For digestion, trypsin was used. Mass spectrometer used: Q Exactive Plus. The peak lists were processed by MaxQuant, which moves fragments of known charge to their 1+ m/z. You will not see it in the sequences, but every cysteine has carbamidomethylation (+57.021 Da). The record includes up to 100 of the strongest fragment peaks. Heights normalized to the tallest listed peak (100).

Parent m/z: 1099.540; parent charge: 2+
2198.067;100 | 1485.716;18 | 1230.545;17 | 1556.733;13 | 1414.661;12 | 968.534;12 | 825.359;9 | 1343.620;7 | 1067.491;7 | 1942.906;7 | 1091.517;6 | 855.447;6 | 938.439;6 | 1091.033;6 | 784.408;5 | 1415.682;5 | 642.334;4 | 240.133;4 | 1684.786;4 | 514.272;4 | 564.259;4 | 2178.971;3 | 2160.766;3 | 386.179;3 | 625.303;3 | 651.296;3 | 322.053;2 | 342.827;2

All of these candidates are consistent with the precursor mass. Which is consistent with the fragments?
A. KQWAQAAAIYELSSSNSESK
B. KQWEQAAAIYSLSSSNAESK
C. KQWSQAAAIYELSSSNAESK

Best fit: A

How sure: 99%
Ions assigned:
564.259: y5
651.296: y6
825.359: y8
938.439: y9
1067.491: y10
1230.545: y11
1343.620: y12
1414.661: y13
1485.716: y14
1556.733: y15
1684.786: y16
514.272: b4
642.334: b5
784.408: b7
855.447: b8
968.534: b9
240.133: b2-NH3
625.303: b5-NH3
1091.033: prec-NH3++
2198.067: prec
386.179: internal-QWA